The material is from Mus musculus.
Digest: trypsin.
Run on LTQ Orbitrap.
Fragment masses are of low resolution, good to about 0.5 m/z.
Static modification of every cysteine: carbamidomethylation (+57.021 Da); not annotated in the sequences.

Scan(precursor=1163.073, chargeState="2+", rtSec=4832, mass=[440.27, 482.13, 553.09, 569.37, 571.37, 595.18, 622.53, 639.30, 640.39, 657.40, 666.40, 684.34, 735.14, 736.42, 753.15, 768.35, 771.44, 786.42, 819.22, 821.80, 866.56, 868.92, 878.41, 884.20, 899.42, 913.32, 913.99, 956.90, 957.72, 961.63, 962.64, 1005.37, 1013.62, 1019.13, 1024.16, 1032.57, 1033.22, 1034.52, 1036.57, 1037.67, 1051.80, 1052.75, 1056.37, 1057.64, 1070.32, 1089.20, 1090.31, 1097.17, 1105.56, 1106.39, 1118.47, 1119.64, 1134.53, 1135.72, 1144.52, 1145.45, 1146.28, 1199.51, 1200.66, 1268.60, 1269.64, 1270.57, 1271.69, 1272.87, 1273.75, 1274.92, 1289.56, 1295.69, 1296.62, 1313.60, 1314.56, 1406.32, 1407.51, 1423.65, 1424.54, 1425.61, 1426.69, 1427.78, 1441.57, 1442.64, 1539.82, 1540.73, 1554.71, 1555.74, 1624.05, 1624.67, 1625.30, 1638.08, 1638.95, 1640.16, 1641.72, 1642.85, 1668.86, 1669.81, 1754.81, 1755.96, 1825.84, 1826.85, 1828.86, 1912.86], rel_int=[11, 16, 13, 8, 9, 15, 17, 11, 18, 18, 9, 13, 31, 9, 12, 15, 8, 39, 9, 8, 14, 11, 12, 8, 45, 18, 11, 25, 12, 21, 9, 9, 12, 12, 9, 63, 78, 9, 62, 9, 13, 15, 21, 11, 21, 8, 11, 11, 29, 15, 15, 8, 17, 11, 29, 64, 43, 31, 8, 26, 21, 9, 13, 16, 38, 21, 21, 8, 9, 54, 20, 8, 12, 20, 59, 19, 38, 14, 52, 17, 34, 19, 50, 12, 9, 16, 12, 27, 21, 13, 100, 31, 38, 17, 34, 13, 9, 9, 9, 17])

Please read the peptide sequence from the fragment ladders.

The 2+ precursor ion, m/z 1163.073, has neutral mass 2324.131 Da.

y-ion ladder, read starting at the C-terminus, from H2O plus a proton (19.018):
y? 786.42: +767.40 = a gap, not read here
y? 899.42: +113.00 = L/I
y? 1199.51: +300.09 = maybe H + Y, or N + W; order not shown
y? 1313.60: +114.09 = N
y? 1441.57: +127.97 = K/Q
y? 1554.71: +113.14 = L/I
y? 1641.72: +87.01 = S
y? 1754.81: +113.09 = L/I
y? 1825.84: +71.03 = A
y? 1912.86: +87.02 = S
Between the last y ion and the whole peptide (MH+): 412.28 = a gap, not read here

The b-ion series, read from the N-terminus, with a start of 1.007 (one proton):
b? 571.37: +570.36 = a gap, not read here
b? 684.34: +112.97 = L/I
b? 771.44: +87.10 = S
b? 1289.56: +518.12 = a gap, not read here
b? 1426.69: +137.13 = H
b? 1539.82: +113.13 = L/I
b? 1668.86: +129.04 = E
b? 1828.86: +160.00 = C(+57.02)
Last b -> MH+ - H2O (whole peptide): 478.27 = a gap, not read here

The complement of y 1199.51 lies 162.92 from b 1289.56: Y

These singly charged ions give only part of the sequence: {412.28}SALSL(K/Q)NYHLEC{478.27}. I and L are not distinguished.

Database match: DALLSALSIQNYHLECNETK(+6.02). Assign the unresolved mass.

- DALL: calculated 412.232, observed 412.28
- NETK(+6.02): calculated 478.248, observed 478.27
Calculated mass 2324.141 Da; observed 2324.131 Da.

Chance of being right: 0.99
Fragment assignments: b6 571.37, y5-H2O 639.30, y5 or y10++ 657.40, b7-H2O 666.40, b7 684.34, y6-H2O 768.35, b8 771.44, y6 786.42, b9-H2O 866.56, y7 899.42, y17++ 1013.62, y8 or b18++ 1036.57, y18++ 1070.32, y19++ 1105.56, y9 1199.51, y9 isotope 1200.66, b12-H2O 1271.69, b12 1289.56, y10 1313.60, y10 isotope 1314.56, y11-H2O 1423.65, b13 1426.69, b13 isotope 1427.78, y11 1441.57, y11 isotope 1442.64, b14 1539.82, b14 isotope 1540.73, y12 1554.71, y12 isotope 1555.74, y13 1641.72, y13 isotope 1642.85, b15 1668.86, b15 isotope 1669.81, y14 1754.81, y14 isotope 1755.96, y15 1825.84, y15 isotope 1826.85, b16 1828.86, y16 1912.86